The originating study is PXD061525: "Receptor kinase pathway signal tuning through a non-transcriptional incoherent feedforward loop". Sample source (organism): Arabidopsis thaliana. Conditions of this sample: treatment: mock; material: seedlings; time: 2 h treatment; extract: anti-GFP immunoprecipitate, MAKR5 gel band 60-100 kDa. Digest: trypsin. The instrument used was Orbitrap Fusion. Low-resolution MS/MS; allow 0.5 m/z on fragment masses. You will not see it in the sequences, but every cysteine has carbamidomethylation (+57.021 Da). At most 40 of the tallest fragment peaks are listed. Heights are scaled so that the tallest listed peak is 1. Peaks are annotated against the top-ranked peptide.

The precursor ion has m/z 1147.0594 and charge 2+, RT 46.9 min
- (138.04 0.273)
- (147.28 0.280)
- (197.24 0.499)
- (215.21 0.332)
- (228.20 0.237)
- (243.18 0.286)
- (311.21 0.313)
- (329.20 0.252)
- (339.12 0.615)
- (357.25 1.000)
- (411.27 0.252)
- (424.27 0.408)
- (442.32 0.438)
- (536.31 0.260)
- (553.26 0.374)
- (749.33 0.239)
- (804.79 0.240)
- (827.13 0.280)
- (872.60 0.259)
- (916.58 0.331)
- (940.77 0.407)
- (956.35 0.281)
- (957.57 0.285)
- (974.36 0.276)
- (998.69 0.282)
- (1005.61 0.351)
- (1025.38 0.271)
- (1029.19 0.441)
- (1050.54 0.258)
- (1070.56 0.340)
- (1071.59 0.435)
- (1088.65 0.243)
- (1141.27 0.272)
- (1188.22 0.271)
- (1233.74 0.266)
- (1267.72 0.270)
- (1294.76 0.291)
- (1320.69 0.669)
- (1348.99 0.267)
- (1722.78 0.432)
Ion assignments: 147.28 y(1) | 411.27 y(3) | 1070.56 y(9) | 1233.74 y(10) | 1320.69 y(11) | 1722.78 y(15) | 243.18 b(2) | 357.25 b(3) | 339.12 b(3)-H2O | 553.26 b(5)-H2O | 215.21 a(2) | 329.20 a(3) | 442.32 a(4) | 956.35 b(9)-NH3 or y(8)
Best match: ELNITPSSMSYNSLMTLYTK
Confidence in the match: 90%
Mods: none
Molecular formula: C100H161N23O34S2
Calculated monoisotopic mass: 2292.1018 Da
Precursor mass error: +1.1 ppm
Bond coverage: 8 of 19
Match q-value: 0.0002
Observed mass: 2292.104 Da
Order not fixed by the main ion series: E1-L2, I4-T5, P6-M9, N12-L17, Y18-T19